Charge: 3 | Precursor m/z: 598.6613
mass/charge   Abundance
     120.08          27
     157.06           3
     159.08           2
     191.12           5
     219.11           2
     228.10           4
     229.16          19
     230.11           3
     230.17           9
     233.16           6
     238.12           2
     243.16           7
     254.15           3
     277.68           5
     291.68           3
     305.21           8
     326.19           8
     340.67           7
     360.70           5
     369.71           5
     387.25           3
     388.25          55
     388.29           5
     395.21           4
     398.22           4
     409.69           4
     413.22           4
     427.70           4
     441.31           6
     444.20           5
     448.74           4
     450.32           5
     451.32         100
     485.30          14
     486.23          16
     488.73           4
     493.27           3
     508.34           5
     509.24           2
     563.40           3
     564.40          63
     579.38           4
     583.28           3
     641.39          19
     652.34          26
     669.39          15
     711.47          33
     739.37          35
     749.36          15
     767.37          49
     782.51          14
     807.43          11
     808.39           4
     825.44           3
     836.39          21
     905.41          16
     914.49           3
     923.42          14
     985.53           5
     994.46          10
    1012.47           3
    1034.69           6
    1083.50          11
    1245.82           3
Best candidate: [TMTpro]-T[Phospho]PPSSSAAFLK[TMTpro] - 99%
Molecular formula: C66[13C]14H131N14[15N]4O25P
Precursor mass error: -0.0 ppm
Share of listed intensity explained: 65%
Bond coverage: 7 of 10
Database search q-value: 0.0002
Species: Mus musculus
Assigned peaks:
  120.08 Imm-F
  159.08 internal-SA
  191.12 internal-AF-CO
  219.11 internal-AF
  230.11 internal-SAA
  305.21 cleaved tag
  451.32 y1
  485.30 b2-H3PO4
  486.23 b1
  564.40 y2
  583.28 b2
  652.34 a3
  669.39 b4-H3PO4
  711.47 y3
  739.37 a4
  749.36 b4-H2O
  767.37 b4
  782.51 y4
  836.39 b5-H2O
  914.49 b7-H3PO4
  923.42 b6-H2O
  985.53 b8-H3PO4
  994.46 b7-H2O
  1012.47 b7
  1083.50 b8

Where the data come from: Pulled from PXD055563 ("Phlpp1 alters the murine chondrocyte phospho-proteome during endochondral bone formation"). Taxon: Mus musculus. Sample details: material: chondrocytes; extract: phosphopeptide enriched (Fe-NTA); fraction: 03. Protein digestion was performed with trypsin. Data acquired on Orbitrap Fusion Lumos.